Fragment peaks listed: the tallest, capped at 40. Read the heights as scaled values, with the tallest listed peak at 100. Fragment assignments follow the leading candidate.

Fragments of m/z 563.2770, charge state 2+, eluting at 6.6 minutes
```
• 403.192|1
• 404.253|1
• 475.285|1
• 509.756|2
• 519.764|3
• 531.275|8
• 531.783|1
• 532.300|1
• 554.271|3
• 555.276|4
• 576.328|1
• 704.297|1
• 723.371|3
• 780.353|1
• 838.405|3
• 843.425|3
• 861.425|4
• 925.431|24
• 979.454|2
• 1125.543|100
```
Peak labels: 1125.543 precursor; 925.431 y8; 554.271 precursor-H2O 2+; 519.764 y9 2+; 723.371 y6; 838.405 y7; 979.454 b9; 704.297 b7-H2O; 475.285 y4; 576.328 y5; 404.253 y3
Candidate peptides:
#1 SLSDM(ox)TAKEK: confident
Molecular formula: C45H80N12O19S
Mass error: +1.0 ppm
Precursor neutral mass: 1124.539 Da
Order not shown by the fragments: K8-E9

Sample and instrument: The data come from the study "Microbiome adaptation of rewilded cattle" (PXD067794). The sample is from Bos taurus. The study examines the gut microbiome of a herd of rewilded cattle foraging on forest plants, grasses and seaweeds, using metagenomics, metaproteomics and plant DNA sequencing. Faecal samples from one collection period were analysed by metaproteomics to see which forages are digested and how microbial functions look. Sample details: material: feces; setting: rewilded free-ranging herd, forest and coastal foraging; extract: microbial cell protein, in-gel tryptic digest. Enzymatic digestion was performed using trypsin. The spectra were recorded on timsTOF Pro.